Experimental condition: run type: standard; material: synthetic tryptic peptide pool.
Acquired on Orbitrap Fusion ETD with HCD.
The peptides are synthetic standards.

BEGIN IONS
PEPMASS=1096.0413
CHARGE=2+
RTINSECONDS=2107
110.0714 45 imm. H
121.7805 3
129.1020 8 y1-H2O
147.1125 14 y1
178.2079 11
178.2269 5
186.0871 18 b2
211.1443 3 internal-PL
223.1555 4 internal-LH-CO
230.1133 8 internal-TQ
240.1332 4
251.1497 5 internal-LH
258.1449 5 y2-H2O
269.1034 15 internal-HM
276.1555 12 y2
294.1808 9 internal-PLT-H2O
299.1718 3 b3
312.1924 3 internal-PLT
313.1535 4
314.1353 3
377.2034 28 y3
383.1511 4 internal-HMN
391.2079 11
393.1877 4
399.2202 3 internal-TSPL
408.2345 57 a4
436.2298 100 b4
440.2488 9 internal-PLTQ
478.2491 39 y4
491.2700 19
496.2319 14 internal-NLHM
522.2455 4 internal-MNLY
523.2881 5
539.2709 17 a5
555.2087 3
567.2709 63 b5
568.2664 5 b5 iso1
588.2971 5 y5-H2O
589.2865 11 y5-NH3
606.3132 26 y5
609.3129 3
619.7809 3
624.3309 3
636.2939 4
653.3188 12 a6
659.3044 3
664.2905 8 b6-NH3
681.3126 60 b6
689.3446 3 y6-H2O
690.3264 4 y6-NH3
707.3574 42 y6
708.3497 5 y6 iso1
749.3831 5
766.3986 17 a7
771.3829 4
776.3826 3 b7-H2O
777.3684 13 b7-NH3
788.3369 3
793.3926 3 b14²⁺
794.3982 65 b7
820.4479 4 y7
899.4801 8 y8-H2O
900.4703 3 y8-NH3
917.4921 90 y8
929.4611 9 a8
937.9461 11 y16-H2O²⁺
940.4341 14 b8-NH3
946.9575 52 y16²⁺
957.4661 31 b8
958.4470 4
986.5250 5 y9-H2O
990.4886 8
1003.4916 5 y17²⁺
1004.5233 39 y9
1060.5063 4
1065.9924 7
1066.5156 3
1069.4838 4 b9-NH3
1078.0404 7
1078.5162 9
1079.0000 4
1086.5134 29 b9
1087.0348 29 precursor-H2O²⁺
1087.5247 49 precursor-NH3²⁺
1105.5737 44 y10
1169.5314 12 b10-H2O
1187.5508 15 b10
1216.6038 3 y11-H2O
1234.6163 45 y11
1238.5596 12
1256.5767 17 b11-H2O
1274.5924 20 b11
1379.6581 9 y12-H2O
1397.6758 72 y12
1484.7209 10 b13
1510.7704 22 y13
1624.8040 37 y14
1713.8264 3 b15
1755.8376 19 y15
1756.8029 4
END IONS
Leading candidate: ANLHMNLYETSPLTQTTEK
Confidence in the match: 99%
Modified residues: none | Formula: C94H151N25O33S | Calculated monoisotopic mass: 2190.0627 Da | Mass error: +2.4 ppm | Cleavages seen: 17 of 18 | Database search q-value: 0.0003